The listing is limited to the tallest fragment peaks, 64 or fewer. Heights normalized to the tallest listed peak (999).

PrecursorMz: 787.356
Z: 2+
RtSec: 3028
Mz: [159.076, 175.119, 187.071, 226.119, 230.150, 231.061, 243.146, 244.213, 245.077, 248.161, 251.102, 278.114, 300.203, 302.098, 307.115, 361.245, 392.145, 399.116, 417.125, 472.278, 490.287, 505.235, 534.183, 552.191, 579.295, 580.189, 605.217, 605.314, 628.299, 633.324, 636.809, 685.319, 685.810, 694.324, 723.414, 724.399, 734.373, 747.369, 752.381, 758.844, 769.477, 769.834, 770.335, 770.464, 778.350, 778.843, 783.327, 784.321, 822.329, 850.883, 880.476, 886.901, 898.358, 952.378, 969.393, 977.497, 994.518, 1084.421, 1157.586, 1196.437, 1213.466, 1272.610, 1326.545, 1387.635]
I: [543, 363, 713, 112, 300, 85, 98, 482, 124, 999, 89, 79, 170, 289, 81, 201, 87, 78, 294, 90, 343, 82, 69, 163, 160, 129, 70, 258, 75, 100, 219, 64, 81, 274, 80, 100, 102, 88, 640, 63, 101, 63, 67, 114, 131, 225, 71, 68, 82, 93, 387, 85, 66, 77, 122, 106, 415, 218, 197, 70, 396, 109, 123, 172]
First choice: GEDDYNKFDELTK
Probability: 99%
Molecular formula: C68H100N16O27
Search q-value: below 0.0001
From protein: Uncharacterized protein (EHI_024530, C4M0J5)
Location: 318-330
Organism: Entamoeba histolytica
Order not shown by the fragments: T12-K13
Annotated peaks: a(2) (159.076); b(2) (187.071); y(2)-18 (230.150); int DD (231.061); int NK (243.146); int ED (245.077); y(2) (248.161); int YN (278.114); b(3) (302.098); y(3) (361.245); int FDE (392.145); b(4)-18 (399.116); b(4) (417.125); y(4)-18 (472.278); y(4) (490.287); a(5) (552.191); y(9)(2+) (579.295); b(5) (580.189); y(5) (605.314); y(10)-17(2+) (628.299); y(10)(2+) (636.809); y(11)-18(2+) (685.319); y(11)-17(2+) (685.810); y(11)(2+) (694.324); y(6)-18 (734.373); y(6) (752.381); y(12)(2+) (758.844); precursor-18(2+) (778.350); precursor-17(2+) (778.843); b(7) (822.329); y(7) (880.476); b(8) (969.393); y(8)-17 (977.497); y(8) (994.518); b(9) (1084.421); y(9) (1157.586); b(10)-17 (1196.437); b(10) (1213.466); y(10) (1272.610); b(11) (1326.545); y(11) (1387.635)

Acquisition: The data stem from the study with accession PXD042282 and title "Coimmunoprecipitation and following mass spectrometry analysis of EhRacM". Sampled organism(s): Entamoeba histolytica HM-1:IMSS. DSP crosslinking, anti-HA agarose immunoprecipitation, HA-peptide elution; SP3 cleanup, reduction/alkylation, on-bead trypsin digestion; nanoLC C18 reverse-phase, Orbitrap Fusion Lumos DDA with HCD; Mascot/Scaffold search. The sample: strain: HM-1:IMSS; material: trophozoites; genotype: empty vector (pEhEx-HA mock); treatment: DSP crosslinking; medium: BIS medium; extract: anti-HA co-immunoprecipitation eluate. The digest was prepared with trypsin. The spectra were recorded on Orbitrap Fusion Lumos.